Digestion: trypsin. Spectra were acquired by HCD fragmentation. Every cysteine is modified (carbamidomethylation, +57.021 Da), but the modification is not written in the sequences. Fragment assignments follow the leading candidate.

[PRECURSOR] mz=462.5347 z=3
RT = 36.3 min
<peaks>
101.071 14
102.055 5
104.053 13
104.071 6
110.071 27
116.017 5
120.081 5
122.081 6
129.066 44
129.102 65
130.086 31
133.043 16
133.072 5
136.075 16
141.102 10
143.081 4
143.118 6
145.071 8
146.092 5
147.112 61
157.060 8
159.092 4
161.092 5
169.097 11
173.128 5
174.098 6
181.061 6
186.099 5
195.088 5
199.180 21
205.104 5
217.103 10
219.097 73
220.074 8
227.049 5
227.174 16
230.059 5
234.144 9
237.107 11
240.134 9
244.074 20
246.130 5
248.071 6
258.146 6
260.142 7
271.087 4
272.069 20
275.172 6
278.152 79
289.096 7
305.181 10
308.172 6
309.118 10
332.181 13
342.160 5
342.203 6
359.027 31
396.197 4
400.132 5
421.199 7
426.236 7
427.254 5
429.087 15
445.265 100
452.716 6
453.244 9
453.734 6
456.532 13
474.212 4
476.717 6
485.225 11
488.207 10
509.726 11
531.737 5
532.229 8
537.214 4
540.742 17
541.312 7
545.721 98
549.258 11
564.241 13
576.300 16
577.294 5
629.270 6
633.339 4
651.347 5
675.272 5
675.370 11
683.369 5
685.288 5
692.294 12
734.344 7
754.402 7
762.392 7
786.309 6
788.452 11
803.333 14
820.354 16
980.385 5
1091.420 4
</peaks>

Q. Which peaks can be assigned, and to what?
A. 545.721 [b8-H2O 2+], 278.152 [y2], 129.102 [y1-H2O], 147.112 [y1], 130.086 [y1-NH3], 272.069 [b2-NH3], 540.742 [y8-NH3 2+], 133.043 [Imm-C(cam)], 136.075 [Imm-Y], 101.071 [a1], 456.532 [prec-H2O 3+], 564.241 [int(RYED)], 104.053 [Imm-M], 549.258 [y8 2+], 485.225 [y7 2+], 488.207 [b7-H2O 2+], 289.096 [b2], 260.142 [y2-H2O], 421.199 [y6 2+], 476.717 [y7-NH3 2+], 629.270 [y9 2+], 102.055 [Imm-E], 342.160 [b5-H2O 2+], 685.288 [y5], 400.132 [b3-NH3], 1091.420 [b8-NH3], 271.087 [b2-H2O]

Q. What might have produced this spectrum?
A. QCQQRYEDMK (confidence 99%)

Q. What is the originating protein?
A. mRNA cap guanine-N(7) methyltransferase (RNMT, O43148), residues 235 to 244.